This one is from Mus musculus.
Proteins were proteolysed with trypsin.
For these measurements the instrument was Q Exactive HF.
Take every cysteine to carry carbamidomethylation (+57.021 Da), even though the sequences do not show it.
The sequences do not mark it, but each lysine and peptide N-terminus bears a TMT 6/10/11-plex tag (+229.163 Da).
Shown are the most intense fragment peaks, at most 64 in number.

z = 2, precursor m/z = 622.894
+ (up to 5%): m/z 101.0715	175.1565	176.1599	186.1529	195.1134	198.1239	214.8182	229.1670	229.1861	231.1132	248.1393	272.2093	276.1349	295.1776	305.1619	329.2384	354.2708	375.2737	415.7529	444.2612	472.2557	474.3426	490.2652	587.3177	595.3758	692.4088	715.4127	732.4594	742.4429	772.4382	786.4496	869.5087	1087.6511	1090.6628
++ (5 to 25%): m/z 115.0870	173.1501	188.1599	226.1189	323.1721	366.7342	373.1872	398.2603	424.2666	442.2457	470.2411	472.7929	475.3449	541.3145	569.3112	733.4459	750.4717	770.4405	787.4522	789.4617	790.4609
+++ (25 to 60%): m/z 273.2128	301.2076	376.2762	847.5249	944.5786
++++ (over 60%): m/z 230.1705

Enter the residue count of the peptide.
Its length is 7 residues.

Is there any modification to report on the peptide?
No.

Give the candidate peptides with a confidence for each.
- APPQFVK, probable

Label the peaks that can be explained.
y1: 376.2762
y2: 475.3449
y4: 750.4717
y5: 847.5249
y5²⁺: 424.2666
y6: 944.5786
y6²⁺: 472.7929
b1: 301.2076
b2: 398.2603
b5: 770.4405
b6: 869.5087
y4-H2O: 732.4594
y4-NH3: 733.4459
y5-NH3²⁺: 415.7529
a1: 273.2128
a5: 742.4429
internal-PP: 195.1134
internal-PQ-CO: 198.1239
internal-PQ: 226.1189
internal-QF-CO: 248.1393
internal-QF: 276.1349
internal-PPQ: 323.1721
internal-PQF: 373.1872
internal-PPQF: 470.2411
internal-PQFV: 472.2557
internal-PPQFV: 569.3112
Imm-Q: 101.0715
cleaved tag: 230.1705

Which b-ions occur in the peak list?
b1, b2, b5 and b6.

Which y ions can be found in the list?
y1, y2, y4, y5 and y6.